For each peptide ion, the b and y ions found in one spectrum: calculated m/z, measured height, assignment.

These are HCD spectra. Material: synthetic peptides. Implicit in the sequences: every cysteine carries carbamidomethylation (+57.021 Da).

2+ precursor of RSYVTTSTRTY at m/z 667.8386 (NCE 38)
182.081 = 520 (y1);
244.140 = 184 (b2);
283.129 = 659 (y2);
304.164 = 47 (b5^2);
407.204 = 203 (b3);
439.230 = 139 (y3);
506.272 = 543 (b4);
526.778 = 999 (b9^2);
540.278 = 144 (y4);
546.272 = 74 (y9^2);
577.302 = 462 (b10^2);
607.320 = 443 (b5);
627.310 = 244 (y5);
708.367 = 457 (b6);
728.357 = 338 (y6);
795.400 = 522 (b7);
829.405 = 866 (y7);
896.447 = 515 (b8);
928.473 = 523 (y8);
1091.537 = 565 (y9);
1178.569 = 805 (y10)

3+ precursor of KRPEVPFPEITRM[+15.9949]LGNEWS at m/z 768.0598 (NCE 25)
106.050 = 27 (y1);
292.129 = 193 (y2);
354.214 = 62 (b6^2);
427.748 = 113 (b7^2);
540.795 = 77 (b9^2);
592.236 = 21 (y5);
597.338 = 66 (b10^2);
610.367 = 52 (b5);
724.846 = 70 (y12^2);
725.912 = 49 (b12^2);
799.430 = 72 (b13^2);
854.488 = 161 (b7);
855.972 = 210 (b14^2);
884.482 = 78 (b15^2);
941.504 = 202 (b16^2);
1006.025 = 999 (b17^2);
1008.457 = 25 (y8);
1109.504 = 33 (y9)

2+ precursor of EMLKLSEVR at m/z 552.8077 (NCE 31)
175.119 = 256 (y1);
261.090 = 342 (b2);
274.187 = 385 (y2);
366.224 = 191 (y6^2);
374.174 = 52 (b3);
403.230 = 50 (y3);
422.766 = 184 (y7^2);
488.286 = 152 (y8^2);
490.262 = 501 (y4);
502.269 = 17 (b4);
603.346 = 999 (y5);
615.353 = 54 (b5);
702.385 = 53 (b6);
731.441 = 585 (y6);
831.428 = 56 (b7);
844.525 = 334 (y7)

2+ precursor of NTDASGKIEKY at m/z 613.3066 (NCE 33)
182.081 = 196 (y1);
216.098 = 999 (b2);
310.176 = 432 (y2);
331.125 = 302 (b3);
369.213 = 8 (y6^2);
402.162 = 131 (b4);
412.729 = 52 (y7^2);
439.219 = 148 (y3);
448.248 = 134 (y8^2);
489.194 = 48 (b5);
505.761 = 163 (y9^2);
522.770 = 47 (b10^2);
546.215 = 22 (b6);
552.303 = 154 (y4);
674.310 = 41 (b7);
680.398 = 46 (y5);
737.419 = 198 (y6);
787.394 = 87 (b8);
824.451 = 373 (y7);
895.488 = 341 (y8);
916.437 = 130 (b9);
1010.515 = 558 (y9);
1044.532 = 21 (b10);
1111.563 = 46 (y10)

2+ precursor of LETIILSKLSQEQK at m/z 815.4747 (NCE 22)
147.113 = 137 (y1);
243.134 = 117 (b2);
275.171 = 234 (y2);
344.182 = 269 (b3);
404.214 = 125 (y3);
457.266 = 375 (b4);
532.273 = 45 (y4);
570.350 = 351 (b5);
587.346 = 127 (y10^2);
619.305 = 322 (y5);
643.888 = 177 (y11^2);
683.434 = 176 (b6);
694.411 = 999 (y12^2);
732.389 = 360 (y6);
742.422 = 65 (b13^2);
758.933 = 59 (y13^2);
770.466 = 58 (b7);
860.484 = 280 (y7);
898.561 = 52 (b8);
947.516 = 669 (y8);
1011.645 = 217 (b9);
1060.600 = 713 (y9);
1098.677 = 61 (b10);
1173.684 = 549 (y10);
1226.735 = 117 (b11);
1355.778 = 284 (b12)

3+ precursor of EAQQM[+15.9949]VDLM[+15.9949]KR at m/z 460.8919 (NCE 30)
175.119 = 259 (y1);
201.087 = 71 (b2);
282.170 = 213 (y4^2);
339.684 = 304 (y5^2);
389.218 = 439 (y6^2);
450.249 = 109 (y3);
462.736 = 999 (y7^2);
526.765 = 744 (y8^2);
563.333 = 102 (y4);
590.794 = 359 (y9^2);
626.313 = 171 (y10^2);
678.360 = 262 (y5);
777.429 = 94 (y6)

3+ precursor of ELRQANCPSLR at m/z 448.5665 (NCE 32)
175.119 = 165 (y1);
236.648 = 117 (y4^2);
243.134 = 7 (b2);
264.150 = 4 (b4^2);
288.203 = 72 (y2);
299.669 = 6 (b5^2);
316.663 = 61 (y5^2);
356.690 = 9 (b6^2);
373.684 = 24 (y6^2);
375.235 = 295 (y3);
399.235 = 34 (b3);
436.706 = 22 (b7^2);
472.288 = 999 (y4);
527.294 = 33 (b4);
551.283 = 89 (y9^2);
598.331 = 83 (b5);
607.825 = 27 (y10^2);
632.318 = 167 (y5);
712.374 = 234 (b6);
746.361 = 56 (y6);
817.398 = 4 (y7);
872.404 = 12 (b7);
945.457 = 4 (y8)

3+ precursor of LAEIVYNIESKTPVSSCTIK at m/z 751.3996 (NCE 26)
147.113 = 64 (y1);
185.128 = 715 (b2);
260.197 = 24 (y2);
314.171 = 810 (b3);
427.255 = 248 (b4);
446.234 = 251 (y8^2);
496.758 = 25 (y9^2);
526.324 = 163 (b5);
604.321 = 29 (y11^2);
608.307 = 31 (y5);
630.845 = 34 (b11^2);
668.842 = 118 (y12^2);
681.369 = 23 (b12^2);
689.387 = 48 (b6);
695.339 = 301 (y6);
725.385 = 102 (y13^2);
729.896 = 23 (b13^2);
782.406 = 281 (y14^2);
794.408 = 93 (y7);
803.430 = 57 (b7);
863.938 = 903 (y15^2);
891.460 = 991 (y8);
913.472 = 999 (y16^2);
946.477 = 24 (b17^2);
970.014 = 537 (y17^2);
992.508 = 198 (y9);
1034.535 = 896 (y18^2);
1045.556 = 39 (b9);
1070.054 = 368 (y19^2);
1132.589 = 30 (b10);
1207.635 = 84 (y11);
1336.678 = 57 (y12);
1361.731 = 71 (b12)

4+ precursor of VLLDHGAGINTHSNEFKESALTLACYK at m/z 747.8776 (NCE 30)
147.113 = 55 (y1);
213.160 = 363 (b2);
310.176 = 167 (y2);
441.271 = 45 (b4);
470.207 = 210 (y3);
541.244 = 455 (y4);
578.330 = 49 (b5);
614.825 = 97 (b12^2);
633.309 = 150 (y16^3);
642.337 = 39 (y11^2);
654.328 = 405 (y5);
654.994 = 92 (b18^3);
658.341 = 121 (b13^2);
684.004 = 97 (b19^3);
706.388 = 111 (b7);
707.684 = 134 (b20^3);
715.363 = 110 (b14^2);
715.871 = 114 (y12^2);
745.378 = 111 (b21^3);
755.376 = 999 (y6);
763.410 = 102 (b8);
779.061 = 39 (b22^3);
779.884 = 410 (b15^2);
780.392 = 278 (y13^2);
804.393 = 156 (y22^3);
816.755 = 41 (b23^3);
850.080 = 257 (y23^3);
853.418 = 456 (b16^2);
868.460 = 416 (y7);
876.494 = 91 (b9);
880.930 = 220 (y15^2);
888.422 = 231 (y24^3);
917.466 = 143 (b17^2);
926.117 = 350 (y25^3);
939.497 = 195 (y8);
949.459 = 115 (y16^2);
981.987 = 84 (b18^2);
990.537 = 119 (b10);
1026.529 = 437 (y9);
1057.005 = 91 (y18^2);
1091.584 = 54 (b11);
1155.571 = 253 (y10);
1177.576 = 40 (y21^2);
1206.087 = 43 (y22^2);
1283.666 = 53 (y11)

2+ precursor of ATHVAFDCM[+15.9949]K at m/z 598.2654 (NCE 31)
147.113 = 215 (y1);
294.148 = 128 (y2);
310.151 = 999 (b3);
409.219 = 335 (b4);
454.179 = 245 (y3);
512.223 = 536 (y8^2);
562.747 = 159 (y9^2);
569.206 = 92 (y4);
716.274 = 237 (y5);
742.352 = 95 (b7);
787.311 = 864 (y6);
886.380 = 599 (y7);
1023.439 = 101 (y8)

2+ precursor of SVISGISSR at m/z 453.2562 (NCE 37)
175.119 = 92 (y1);
187.108 = 282 (b2);
262.151 = 28 (y2);
300.192 = 20 (b3);
349.183 = 87 (y3);
387.224 = 4 (b4);
444.245 = 4 (b5);
462.267 = 48 (y4);
519.289 = 329 (y5);
606.321 = 999 (y6);
719.405 = 627 (y7);
818.473 = 3 (y8)

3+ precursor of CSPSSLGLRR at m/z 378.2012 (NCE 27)
175.119 = 63 (y1);
248.070 = 61 (b2);
307.708 = 12 (y5^2);
351.224 = 28 (y6^2);
394.741 = 165 (y7^2);
443.267 = 999 (y8^2);
486.783 = 152 (y9^2);
501.326 = 15 (y4);
701.442 = 6 (y6);
788.474 = 12 (y7)

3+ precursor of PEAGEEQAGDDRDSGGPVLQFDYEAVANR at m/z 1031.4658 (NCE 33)
175.119 = 465 (y1);
227.103 = 999 (b2);
298.140 = 428 (b3);
355.161 = 196 (b4);
360.199 = 221 (y3);
484.204 = 402 (b5);
530.305 = 422 (y5);
822.410 = 829 (y7);
937.437 = 481 (y8);
997.490 = 360 (y18^2);
1055.003 = 531 (y19^2);
1084.506 = 734 (y9);
1141.028 = 382 (y21^2);
1176.546 = 416 (y22^2);
1212.564 = 676 (y10);
1240.575 = 192 (y23^2);
1305.097 = 332 (y24^2);
1325.648 = 326 (y11);
1433.647 = 497 (y27^2)